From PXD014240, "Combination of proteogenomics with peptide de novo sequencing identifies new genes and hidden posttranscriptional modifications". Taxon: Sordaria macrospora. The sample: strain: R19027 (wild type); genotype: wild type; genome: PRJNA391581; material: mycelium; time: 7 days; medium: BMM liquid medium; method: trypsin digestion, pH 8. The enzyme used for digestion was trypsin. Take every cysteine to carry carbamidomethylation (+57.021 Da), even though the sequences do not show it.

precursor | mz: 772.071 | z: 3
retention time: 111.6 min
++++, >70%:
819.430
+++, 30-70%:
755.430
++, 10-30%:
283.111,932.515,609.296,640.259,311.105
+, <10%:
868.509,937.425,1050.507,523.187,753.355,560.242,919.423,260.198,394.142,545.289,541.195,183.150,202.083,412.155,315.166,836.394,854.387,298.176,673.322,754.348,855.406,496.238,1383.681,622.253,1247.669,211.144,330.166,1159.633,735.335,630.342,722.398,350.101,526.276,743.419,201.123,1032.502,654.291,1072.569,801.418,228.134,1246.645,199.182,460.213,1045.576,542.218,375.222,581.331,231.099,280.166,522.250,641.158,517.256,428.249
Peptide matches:
1. M(diox)FTEVLTTISNIIPLSM(ox)DLK, probability 0.90
Calculated mass: 2313.1848 Da
Share of listed intensity explained: 88%
Cleavages seen: 14 of 19
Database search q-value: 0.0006
Source protein: Importin N-terminal domain-containing protein (SMACR_02502, A0A8S8ZG42)
Position in protein: 273-292
Organism: Sordaria macrospora
Precursor neutral mass: 2313.191 Da
Matched peaks: y7 at 819.430, y7-CH4SO at 755.430, a2 at 283.111, y8 at 932.515, y5 at 609.296, b5 at 640.259, b2 at 311.105, y8-CH4SO at 868.509, b8-H2O at 937.425, b9-H2O at 1050.507, b4-H2O at 523.187, b6 at 753.355, y2 at 260.198, b3-H2O at 394.142, y5-CH4SO at 545.289, b4 at 541.195, internal-IP-CO at 183.150, internal-SN at 202.083, b3 at 412.155, internal-ISN at 315.166, b7-H2O at 836.394, b7 at 854.387, internal-PLS at 298.176, internal-PLSM(ox)DL at 673.322, b5-H2O at 622.253, internal-IP at 211.144, internal-TEV at 330.166, y10 at 1159.633, b6-H2O at 735.335, y13-NH3++ at 722.398, internal-SM(ox)D at 350.101, internal-IS at 201.123, y7-H2O at 801.418, internal-NI at 228.134, y9 at 1045.576, y3 at 375.222, internal-PLS-H2O at 280.166, y4 at 522.250, internal-ISNI at 428.249